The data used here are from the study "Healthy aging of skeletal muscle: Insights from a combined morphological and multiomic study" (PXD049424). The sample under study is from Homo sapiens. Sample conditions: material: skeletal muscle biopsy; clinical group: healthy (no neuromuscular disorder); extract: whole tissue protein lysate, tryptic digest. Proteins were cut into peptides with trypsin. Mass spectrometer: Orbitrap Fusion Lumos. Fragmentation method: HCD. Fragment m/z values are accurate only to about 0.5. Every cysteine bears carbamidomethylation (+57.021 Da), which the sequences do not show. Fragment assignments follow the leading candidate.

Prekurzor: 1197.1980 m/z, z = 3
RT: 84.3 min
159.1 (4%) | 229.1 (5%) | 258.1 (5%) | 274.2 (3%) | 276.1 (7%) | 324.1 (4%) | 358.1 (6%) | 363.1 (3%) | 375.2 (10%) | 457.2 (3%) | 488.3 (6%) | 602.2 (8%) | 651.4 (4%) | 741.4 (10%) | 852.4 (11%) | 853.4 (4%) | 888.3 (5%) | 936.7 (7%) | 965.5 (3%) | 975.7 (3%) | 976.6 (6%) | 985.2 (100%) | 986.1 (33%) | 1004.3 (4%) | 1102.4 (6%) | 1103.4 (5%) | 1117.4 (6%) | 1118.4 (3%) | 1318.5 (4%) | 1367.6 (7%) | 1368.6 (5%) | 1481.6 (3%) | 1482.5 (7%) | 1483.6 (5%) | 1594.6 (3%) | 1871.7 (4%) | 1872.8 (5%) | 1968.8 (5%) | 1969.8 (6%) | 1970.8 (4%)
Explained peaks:
- W immonium, 159.1
- b2, 229.1
- y2-H2O, 258.1
- y2, 276.1
- b3, 358.1
- y3, 375.2
- b4, 457.2
- y4, 488.3
- y5, 651.4
- b19^3, 741.4
- y7, 852.4
- y7 M+1, 853.4
- y8, 965.5
- y17-H2O^2, 976.6
- y17^2, 985.2
- y16, 1872.8
- y17, 1969.8
- y17 M+1, 1970.8
Top candidate: IDEVSCDSITISWNPPEYDGGCQ[Deamidated]ISNYIVEK
Confidence in the match: 0.30
Alternative assignments: IDEVSCDSITISWN[Deamidated]PPEYDGGCQISNYIVEK (confidence 0.30); IDEVSCDSITISWNPPEYDGGCQISNYIVEK picked at isotope +1 (confidence 0.20); IDEVSCDSITISWNPPEYDGGCQISN[Deamidated]YIVEK (confidence 0.05); something unlisted (confidence 0.15)
Protein: Titin (TTN, Q8WZ42)